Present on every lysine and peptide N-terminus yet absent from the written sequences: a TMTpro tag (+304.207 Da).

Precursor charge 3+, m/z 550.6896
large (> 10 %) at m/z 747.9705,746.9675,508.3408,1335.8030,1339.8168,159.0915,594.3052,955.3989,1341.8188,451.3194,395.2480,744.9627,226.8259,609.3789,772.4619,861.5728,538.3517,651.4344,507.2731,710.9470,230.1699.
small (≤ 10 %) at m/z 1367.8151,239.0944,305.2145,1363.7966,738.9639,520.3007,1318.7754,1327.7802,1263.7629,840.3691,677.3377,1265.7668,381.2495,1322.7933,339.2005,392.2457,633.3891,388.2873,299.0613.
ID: SAGLRPIISK (highly likely)
PTMs: only the fixed ones | Chemical formula: C62[13C]14H134N16[15N]4O19 | Monoisotopic mass: 1649.0485 Da | Explained intensity: 15% | Protein match: Putative CarD-like transcriptional regulator (Bd2320, Q6MKR5) | Protein positions: 56-65 | Measured neutral mass: 1649.047 Da
Peak assignments: y1 = 451.3194 | y2 = 538.3517 | y3 = 651.4344 | y5 = 861.5728 | b1 = 392.2457 | b3 = 520.3007 | b4 = 633.3891 | b5²⁺ = 395.2480 | b5-NH3 = 772.4619 | whole tag = 305.2145

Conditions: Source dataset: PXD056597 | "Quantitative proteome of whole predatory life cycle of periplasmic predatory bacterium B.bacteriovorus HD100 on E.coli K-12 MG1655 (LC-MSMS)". organism=Bdellovibrio bacteriovorus HD100. Recorded for this sample: strain: HD100 and K-12 MG1655; material: cell pellet; genotype: wild type; medium: Ca/HEPES buffer. Cleavage enzyme: trypsin. The experiment used Orbitrap Fusion Lumos as its mass spectrometer.